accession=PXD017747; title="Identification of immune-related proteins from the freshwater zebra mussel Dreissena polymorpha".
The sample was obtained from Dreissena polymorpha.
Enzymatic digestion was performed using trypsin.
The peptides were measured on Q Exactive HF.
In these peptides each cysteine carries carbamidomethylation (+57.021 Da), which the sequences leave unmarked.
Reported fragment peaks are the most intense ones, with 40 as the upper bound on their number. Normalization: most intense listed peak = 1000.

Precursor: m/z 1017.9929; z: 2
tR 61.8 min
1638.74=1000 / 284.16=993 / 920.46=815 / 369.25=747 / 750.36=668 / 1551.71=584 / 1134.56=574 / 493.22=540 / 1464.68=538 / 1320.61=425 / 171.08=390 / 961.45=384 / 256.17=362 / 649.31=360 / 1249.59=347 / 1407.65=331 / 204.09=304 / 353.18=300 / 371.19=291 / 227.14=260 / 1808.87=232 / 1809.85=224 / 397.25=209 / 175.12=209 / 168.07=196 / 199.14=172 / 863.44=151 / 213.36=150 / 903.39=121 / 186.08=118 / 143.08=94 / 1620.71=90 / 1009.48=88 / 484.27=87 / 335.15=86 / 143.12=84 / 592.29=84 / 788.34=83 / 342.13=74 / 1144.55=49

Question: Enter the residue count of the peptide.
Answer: Number of residues: 21.

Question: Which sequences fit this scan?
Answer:
1) LP[Oxidation]GISSGSADDVGITGVGTCR, highly likely, 90%

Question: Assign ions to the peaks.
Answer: y17+ 1638.74 | b3+ 284.16 | y9+ 920.46 | a4+ 369.25 | y7+ 750.36 | y16+ 1551.71 | y11+ 1134.56 | y4+ 493.22 | y15+ 1464.68 | y13+ 1320.61 | P[Oxidation]G internal 171.08 | y20++ 961.45 | a3+ 256.17 | y6+ 649.31 | y12+ 1249.59 | y14+ 1407.65 | P[Oxidation]GIS internal 371.19 | b2+ 227.14 | b4+ 397.25 | y1+ 175.12 | a2+ 199.14 | y8+ 863.44 | P[Oxidation]G-CO internal 143.08 | precursor-NH3++ 1009.48 | b5+ 484.27 | y2+ 335.15 | y5+ 592.29

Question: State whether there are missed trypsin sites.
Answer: Count: 0.

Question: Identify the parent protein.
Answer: Uncharacterized protein (DPMN_031328, A0A9D4M2D1), residues 131 to 151.

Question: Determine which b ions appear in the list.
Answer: b2, b3, b4 and b5.